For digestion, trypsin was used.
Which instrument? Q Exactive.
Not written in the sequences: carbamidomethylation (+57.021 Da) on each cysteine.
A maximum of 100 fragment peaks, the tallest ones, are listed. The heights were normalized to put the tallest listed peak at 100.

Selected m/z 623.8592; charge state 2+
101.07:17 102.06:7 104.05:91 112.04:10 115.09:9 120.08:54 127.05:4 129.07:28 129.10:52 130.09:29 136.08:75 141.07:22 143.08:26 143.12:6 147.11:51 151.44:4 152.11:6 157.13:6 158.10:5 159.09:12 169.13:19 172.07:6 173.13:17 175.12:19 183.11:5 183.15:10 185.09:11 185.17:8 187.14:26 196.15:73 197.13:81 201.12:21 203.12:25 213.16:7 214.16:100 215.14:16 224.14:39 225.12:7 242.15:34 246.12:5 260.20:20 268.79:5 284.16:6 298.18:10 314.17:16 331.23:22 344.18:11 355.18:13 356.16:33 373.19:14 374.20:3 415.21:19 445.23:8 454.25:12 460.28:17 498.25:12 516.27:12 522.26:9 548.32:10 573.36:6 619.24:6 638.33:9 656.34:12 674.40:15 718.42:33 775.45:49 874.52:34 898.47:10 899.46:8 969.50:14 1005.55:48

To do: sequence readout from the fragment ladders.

A neutral mass of 1245.704 Da follows from the precursor at m/z 623.8592 with charge 2+.

The y ladder begins at 19.018 (water plus a proton) and is read from the C-terminus:
y1 147.11: +128.09 = K
y2 260.20: +113.09 = L/I
y3 331.23: +71.03 = A
y4 460.28: +129.05 = E
y5 573.36: +113.08 = L/I
y6 674.40: +101.04 = T
y7 775.45: +101.05 = T
y8 874.52: +99.07 = V
y9 1005.55: +131.03 = M
Spacing between the final y ion and MH+: 241.16 = tentatively K + L/I, or L/I + Q, order unknown

b series, read from the N-terminus, starting from a proton (1.007):
b2 242.15: +241.14 = tentatively L/I + Q, order unknown
b3 373.19: +131.04 = M

Combined: [241.14]MVTTLEALK. These steps give only the mass of each gap. I and L are not distinguished.

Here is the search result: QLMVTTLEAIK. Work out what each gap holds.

241.14: QL, 241.143 by calculation
The whole peptide comes to 1245.700 Da, against 1245.704 measured.

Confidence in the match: high, 99%
Fragment ions:
147.11  y_1
260.20  y_2
331.23  y_3
460.28  y_4
573.36  y_5
674.40  y_6
775.45  y_7
874.52  y_8
1005.55  y_9
242.15  b_2
373.19  b_3
129.10  y_1-H2O
130.09  y_1-NH3
224.14  b_2-H2O
225.12  b_2-NH3
355.18  b_3-H2O
356.16  b_3-NH3
454.25  b_4-H2O
656.34  b_6-H2O
898.47  b_8-H2O
899.46  b_8-NH3
969.50  b_9-H2O
101.07  a_1
214.16  a_2
173.13  VT-CO internal
183.11  VT-H2O internal
187.14  TL-CO internal
197.13  TL-H2O internal
201.12  VT internal
215.14  TL internal
314.17  LEA internal
344.18  TLE internal
445.23  TTLE internal
102.06  immonium E
104.05  immonium M